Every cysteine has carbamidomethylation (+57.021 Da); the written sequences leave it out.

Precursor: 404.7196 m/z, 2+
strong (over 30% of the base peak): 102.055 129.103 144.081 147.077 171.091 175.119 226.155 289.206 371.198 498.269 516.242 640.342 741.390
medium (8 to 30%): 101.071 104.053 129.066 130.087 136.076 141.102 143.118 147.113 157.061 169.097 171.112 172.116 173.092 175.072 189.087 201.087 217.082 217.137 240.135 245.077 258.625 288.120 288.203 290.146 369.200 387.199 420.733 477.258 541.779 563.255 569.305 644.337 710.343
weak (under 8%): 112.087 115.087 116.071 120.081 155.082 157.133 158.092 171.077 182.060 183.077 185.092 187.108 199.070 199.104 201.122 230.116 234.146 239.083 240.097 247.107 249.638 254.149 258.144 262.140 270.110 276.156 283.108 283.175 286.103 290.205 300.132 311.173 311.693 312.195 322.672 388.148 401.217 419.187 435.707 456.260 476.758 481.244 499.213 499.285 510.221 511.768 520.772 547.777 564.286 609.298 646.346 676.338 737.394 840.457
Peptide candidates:
  APAAPPER | 0.99
Modified residues: none | Molecular formula: C35H57N11O11 | Theoretical neutral mass: 807.4239 Da | Precursor mass error: +0.9 ppm | Share of listed intensity explained: 22% | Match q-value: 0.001 | Measured neutral mass: 807.425 Da
Annotation:
E immonium	102.055
R-NH3 immonium	112.087
a2	141.102
y1-NH3	158.092
b2	169.097
y1	175.119
b3	240.135
y4++	249.638
a4	283.175
b4	311.173
y7++	369.200
y3	401.217
y4-NH3	481.244
y4	498.269
y5	569.305
y6	640.342
y7	737.394

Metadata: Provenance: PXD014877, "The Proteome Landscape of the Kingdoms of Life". Experimental condition: organism: Gallus gallus; fraction: high-pH fraction 7. The proteins were cleaved with trypsin. For these measurements the instrument was Q Exactive and fragmentation was done by HCD.